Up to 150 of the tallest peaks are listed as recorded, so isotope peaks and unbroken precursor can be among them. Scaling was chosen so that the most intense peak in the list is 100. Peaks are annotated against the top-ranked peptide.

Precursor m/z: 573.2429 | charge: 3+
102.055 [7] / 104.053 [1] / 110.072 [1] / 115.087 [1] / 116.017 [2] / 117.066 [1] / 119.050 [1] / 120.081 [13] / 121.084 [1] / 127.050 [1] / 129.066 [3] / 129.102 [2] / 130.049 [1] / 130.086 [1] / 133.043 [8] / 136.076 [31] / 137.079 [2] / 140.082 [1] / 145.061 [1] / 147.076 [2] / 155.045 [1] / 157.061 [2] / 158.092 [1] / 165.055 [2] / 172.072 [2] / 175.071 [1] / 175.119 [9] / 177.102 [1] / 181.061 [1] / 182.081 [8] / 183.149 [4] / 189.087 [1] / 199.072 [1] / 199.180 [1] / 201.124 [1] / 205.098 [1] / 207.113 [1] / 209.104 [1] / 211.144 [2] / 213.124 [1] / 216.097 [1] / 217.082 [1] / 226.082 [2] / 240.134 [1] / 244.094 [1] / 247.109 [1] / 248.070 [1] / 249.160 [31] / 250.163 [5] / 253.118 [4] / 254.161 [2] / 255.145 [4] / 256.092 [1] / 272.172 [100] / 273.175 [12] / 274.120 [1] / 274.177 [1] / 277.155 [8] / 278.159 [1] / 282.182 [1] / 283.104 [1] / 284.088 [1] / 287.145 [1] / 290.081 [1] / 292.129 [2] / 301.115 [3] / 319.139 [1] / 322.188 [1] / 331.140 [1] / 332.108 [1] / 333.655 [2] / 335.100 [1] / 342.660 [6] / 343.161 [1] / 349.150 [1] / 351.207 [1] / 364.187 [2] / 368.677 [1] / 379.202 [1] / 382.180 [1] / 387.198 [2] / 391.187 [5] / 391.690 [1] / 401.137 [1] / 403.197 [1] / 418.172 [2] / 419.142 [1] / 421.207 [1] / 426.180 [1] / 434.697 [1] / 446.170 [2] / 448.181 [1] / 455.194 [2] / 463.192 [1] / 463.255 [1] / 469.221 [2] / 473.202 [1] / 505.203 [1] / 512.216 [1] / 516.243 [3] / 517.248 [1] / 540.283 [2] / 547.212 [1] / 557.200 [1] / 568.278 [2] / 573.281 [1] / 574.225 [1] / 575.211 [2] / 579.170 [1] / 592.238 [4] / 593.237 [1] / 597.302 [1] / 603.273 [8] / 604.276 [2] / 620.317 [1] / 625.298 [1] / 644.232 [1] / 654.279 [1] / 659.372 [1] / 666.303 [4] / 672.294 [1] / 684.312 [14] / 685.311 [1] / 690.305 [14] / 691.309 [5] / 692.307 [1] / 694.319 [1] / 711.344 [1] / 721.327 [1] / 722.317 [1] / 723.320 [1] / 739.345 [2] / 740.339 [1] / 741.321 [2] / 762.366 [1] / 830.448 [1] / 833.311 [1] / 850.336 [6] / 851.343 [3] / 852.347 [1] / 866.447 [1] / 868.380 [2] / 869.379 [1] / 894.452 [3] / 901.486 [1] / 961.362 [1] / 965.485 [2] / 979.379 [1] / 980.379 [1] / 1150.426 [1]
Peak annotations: 175.119 y1 | 272.172 y2 | 387.198 y3 | 516.243 y4 | 603.273 y5 | 690.305 y6 | 850.336 y7 | 979.379 y8 | 547.212 y9(2+) | 277.155 b2 | 364.187 b3 | 421.207 b4 | 568.278 b5 | 625.298 b6 | 739.345 b7 | 868.380 b8 | 158.092 y1-17 | 254.161 y2-18 | 255.145 y2-17 | 672.294 y6-18 | 833.311 y7-17 | 961.362 y8-18 | 403.197 b4-18 | 721.327 b7-18 | 722.317 b7-17 | 249.160 a2 | 540.283 a5 | 597.302 a6 | 711.344 a7 | 117.066 SG-28 internal | 127.050 SG-18 internal | 145.061 SG internal | 147.076 SS-28 internal | 157.061 SS-18 internal | 172.072 GN internal | 175.071 SS internal | 177.102 GF-28 internal | 189.087 SE-28 internal | 199.072 SE-18 internal | 201.124 IS internal | 205.098 GF internal | 216.097 NE-28 internal | 217.082 SE internal | 226.082 NE-18 internal | 244.094 NE internal | 248.070 C(cam)S internal | 274.120 SGF-18 internal | 283.104 GNE-18 internal | 290.081 EC(cam) internal | 292.129 SGF internal | 301.115 GNE internal | 319.139 FGN internal | 332.108 SED internal | 335.100 C(cam)SS internal | 349.150 SGFG internal | 419.142 SSED internal | 448.181 FGNE internal | 102.055 imm E | 120.081 imm F | 133.043 imm C(cam) | 136.076 imm Y | 121.084 imm F+i | 137.079 imm Y+i | 250.163 a2+i | 273.175 y2+i | 274.177 y2+2i | 278.159 b2+i | 517.248 y4+i | 604.276 y5+i | 691.309 y6+i | 692.307 y6+2i | 723.320 b7-17+i | 851.343 y7+i | 852.347 y7+2i | 869.379 b8+i | 980.379 y8+i
Candidates, best first:
* YISGFGNEC(cam)SSEDPR, firm
Chemical formula: C71H104N20O28S
Calculated monoisotopic mass: 1716.7050 Da
Error: +1.1 ppm
Explained intensity: 73%
Cleavages seen: 13 of 14
Source protein: Homogentisate 1,2-dioxygenase (HGD, Q93099)
Taxon: Homo sapiens
Stretches of unproven order: Y1-I2

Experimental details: The sample derives from Homo sapiens. The sample: method: Q Exactive, LC-MS/MS. Digestion: trypsin. Acquired with HCD fragmentation.